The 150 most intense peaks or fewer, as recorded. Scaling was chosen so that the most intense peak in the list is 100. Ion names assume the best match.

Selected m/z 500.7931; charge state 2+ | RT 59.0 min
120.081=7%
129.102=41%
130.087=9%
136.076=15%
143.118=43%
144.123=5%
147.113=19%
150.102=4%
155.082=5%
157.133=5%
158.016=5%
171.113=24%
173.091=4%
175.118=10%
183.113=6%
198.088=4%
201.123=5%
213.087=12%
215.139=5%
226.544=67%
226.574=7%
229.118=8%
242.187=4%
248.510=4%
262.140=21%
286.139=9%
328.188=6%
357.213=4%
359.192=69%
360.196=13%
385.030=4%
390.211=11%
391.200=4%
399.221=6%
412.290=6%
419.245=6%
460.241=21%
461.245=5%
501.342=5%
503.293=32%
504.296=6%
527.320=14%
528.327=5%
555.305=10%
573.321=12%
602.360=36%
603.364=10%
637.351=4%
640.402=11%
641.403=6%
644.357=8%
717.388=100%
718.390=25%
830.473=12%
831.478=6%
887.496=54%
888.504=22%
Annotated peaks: {"175.118": "y1 +R", "390.211": "y3 +NT", "503.293": "y4 +L", "602.360": "y5 +V", "717.388": "y6 +D", "359.192": "y6^2+", "830.473": "y7 +I", "887.496": "y8 +G", "171.113": "b2 +LG", "399.221": "b4 +ID", "143.118": "a2", "201.123": "int(ID-CO)", "229.118": "int(ID)", "286.139": "int(GID)", "328.188": "int(IDV)", "144.123": "a2 M+1", "504.296": "y4 M+1", "603.364": "y5 M+1", "718.390": "y6 M+1", "831.478": "y7 M+1", "888.504": "y8 M+1"}
Best match: LGIDVLNTR - 99%
Mods: none
Chemical formula: C43H77N13O14
Theoretical neutral mass: 999.5713 Da
Bonds covered: 7 of 8
Order taken from the database: N7-T8
Probably mixed in: GLKLDLNTALTPDK (3+, m/z 500.29): y1 147.113, y2 262.140, b4 412.290, y4 460.241, b5 527.320, y5 573.321, b6 640.402, y6 644.357

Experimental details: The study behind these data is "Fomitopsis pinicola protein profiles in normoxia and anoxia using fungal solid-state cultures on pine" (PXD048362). The specimen is from Fomitopsis pinicola. Digestion: trypsin. Instrument of acquisition: Orbitrap Exploris 480.